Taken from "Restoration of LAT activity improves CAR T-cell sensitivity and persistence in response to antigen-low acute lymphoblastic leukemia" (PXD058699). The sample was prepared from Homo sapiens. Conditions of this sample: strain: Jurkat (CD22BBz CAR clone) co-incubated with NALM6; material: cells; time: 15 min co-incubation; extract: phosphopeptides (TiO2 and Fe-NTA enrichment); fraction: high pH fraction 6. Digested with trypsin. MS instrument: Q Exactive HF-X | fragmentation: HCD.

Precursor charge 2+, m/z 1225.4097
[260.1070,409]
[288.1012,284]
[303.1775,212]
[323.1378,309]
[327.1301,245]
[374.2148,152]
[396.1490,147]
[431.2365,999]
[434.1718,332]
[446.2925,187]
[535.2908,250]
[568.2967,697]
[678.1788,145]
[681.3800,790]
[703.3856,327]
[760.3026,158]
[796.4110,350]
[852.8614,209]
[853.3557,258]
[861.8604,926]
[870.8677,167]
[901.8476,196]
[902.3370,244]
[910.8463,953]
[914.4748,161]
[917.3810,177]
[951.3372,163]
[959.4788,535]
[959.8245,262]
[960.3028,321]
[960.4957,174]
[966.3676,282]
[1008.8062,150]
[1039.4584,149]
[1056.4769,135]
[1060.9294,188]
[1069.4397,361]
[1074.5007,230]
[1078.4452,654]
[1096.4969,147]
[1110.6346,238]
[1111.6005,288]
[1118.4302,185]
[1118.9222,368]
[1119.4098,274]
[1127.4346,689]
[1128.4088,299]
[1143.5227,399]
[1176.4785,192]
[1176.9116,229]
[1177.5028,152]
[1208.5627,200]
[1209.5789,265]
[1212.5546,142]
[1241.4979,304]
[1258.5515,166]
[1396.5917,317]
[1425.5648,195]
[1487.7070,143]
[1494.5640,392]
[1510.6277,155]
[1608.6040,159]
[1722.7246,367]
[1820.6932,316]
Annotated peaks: {"303.1775": "y2", "374.2148": "y3", "431.2365": "y4", "568.2967": "y5", "681.3800": "y6", "796.4110": "y7", "959.4788": "y8", "1074.5007": "y9", "1241.4979": "y10", "960.3028": "y15^2", "434.1718": "b4", "760.3026": "b7", "1056.4769": "y9-18", "1143.5227": "y10-98", "1258.5515": "y11-98", "1425.5648": "y12-98", "959.8245": "y16-98^2", "288.1012": "b3-18", "327.1301": "int(PDN)"}
Potential peptides:
#1 SSMQPDNS[+79.9663]S[+79.9663]DS[+79.9663]DYDLHGAQR (confidence 0.95)
PTMs: phosphorylation on S8, phosphorylation on S9 and phosphorylation on S11
Elemental formula: C87H135N28O47P3S
Monoisotopic mass: 2448.7968 Da
Precursor error: +3.3 ppm
Share of listed intensity explained: 35%
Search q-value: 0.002
Organism: Homo sapiens
Precursor neutral mass: 2448.805 Da